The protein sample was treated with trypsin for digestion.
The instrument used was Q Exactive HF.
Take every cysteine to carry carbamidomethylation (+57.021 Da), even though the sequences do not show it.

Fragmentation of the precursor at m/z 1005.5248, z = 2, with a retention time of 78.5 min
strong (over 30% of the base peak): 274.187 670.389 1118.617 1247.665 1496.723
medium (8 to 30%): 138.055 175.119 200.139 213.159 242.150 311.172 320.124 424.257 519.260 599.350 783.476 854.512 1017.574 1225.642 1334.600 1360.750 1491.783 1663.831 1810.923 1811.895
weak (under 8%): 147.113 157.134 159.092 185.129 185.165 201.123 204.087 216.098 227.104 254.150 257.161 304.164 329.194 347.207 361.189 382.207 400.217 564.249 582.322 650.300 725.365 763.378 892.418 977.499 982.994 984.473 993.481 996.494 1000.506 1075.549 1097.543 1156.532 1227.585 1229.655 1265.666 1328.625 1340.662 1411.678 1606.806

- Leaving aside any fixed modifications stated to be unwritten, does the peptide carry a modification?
  No, none.

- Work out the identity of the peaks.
  - y1, 175.12
- y2, 274.19
- y5, 599.35
- y6, 670.39
- y7, 783.48
- y8, 854.51
- y9, 1017.57
- y10, 1118.62
- y11, 1247.67
- y12, 1360.75
- y13, 1491.78
- y14, 1606.81
- y15, 1663.83
- y16, 1810.92
- b2, 200.14
- b3, 347.21
- b5, 519.26
- b6, 650.30
- b7, 763.38
- b8, 892.42
- b9, 993.48
- b10, 1156.53
- b11, 1227.59
- b12, 1340.66
- b13, 1411.68
- y2-NH3, 257.16
- y5-NH3, 582.32
- y11-H2O, 1229.66
- b3-H2O, 329.19
- int AI-CO, 157.13
- int AI, 185.13
- int FGD, 320.12

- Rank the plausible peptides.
  AKFGDMLETYAIAPIDVR [very strong]

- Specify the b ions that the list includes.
  b2, b3, b5, b6, b7, b8, b9, b10, b11, b12 and b13.

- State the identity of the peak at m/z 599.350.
  The m/z 599.350 peak is y5, meaning the last 5 residues (PIDVR), charge 1+.

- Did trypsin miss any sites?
  The sequence shows 1: after K2.

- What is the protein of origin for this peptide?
  NTR domain-containing protein (DPMN_172131, A0A9D4E2J1), residues 212 to 229.